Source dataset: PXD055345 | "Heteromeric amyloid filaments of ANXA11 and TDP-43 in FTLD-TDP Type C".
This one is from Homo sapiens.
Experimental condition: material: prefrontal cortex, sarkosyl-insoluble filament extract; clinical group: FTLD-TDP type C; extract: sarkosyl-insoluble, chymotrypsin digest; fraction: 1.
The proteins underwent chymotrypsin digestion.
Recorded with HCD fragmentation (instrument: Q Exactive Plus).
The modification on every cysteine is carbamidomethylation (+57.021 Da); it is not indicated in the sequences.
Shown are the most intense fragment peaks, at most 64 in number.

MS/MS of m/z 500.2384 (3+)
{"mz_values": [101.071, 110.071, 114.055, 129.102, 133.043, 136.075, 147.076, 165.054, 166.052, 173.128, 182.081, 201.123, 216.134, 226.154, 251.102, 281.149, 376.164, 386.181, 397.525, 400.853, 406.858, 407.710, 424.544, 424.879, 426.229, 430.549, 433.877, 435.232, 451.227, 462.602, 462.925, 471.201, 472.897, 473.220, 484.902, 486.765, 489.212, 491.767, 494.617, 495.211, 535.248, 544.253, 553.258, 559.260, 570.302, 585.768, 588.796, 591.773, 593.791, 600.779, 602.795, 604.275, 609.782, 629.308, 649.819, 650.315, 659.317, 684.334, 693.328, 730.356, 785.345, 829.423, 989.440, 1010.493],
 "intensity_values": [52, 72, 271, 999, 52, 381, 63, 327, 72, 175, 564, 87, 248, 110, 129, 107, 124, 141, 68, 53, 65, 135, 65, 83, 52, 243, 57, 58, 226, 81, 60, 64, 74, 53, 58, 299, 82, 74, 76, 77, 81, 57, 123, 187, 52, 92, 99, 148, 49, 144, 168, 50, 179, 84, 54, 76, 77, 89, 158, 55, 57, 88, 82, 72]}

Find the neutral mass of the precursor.
Multiplying (m/z − 1.00728) by 3 gives a neutral mass of 1497.693 Da.

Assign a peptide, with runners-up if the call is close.
1. [Acetyl]-ASKCPKCDKTVY (0.99)

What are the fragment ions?
| m/z | ion |
|---|---|
| 182.081 | y1+ |
| 281.149 | y2+ |
| 785.345 | y6+ |
| 1010.493 | y8+ |
| 585.768 | y9++ |
| 649.819 | y10++ |
| 693.328 | y11++ |
| 114.055 | b1+ |
| 489.212 | b4+ |
| 495.211 | b8++ |
| 559.260 | b9++ |
| 609.782 | b10++ |
| 659.317 | b11++ |
| 471.201 | b4-H2O+ |
| 600.779 | b10-H2O++ |
| 650.315 | b11-H2O++ |
| 376.164 | int SKC |
| 473.220 | int SKCP |
| 629.308 | int PKCDK |
| 730.356 | int PKCDKT |
| 133.043 | imm C(cam) |
| 136.075 | imm Y |

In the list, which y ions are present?
y1, y2, y6, y8, y9, y10 and y11.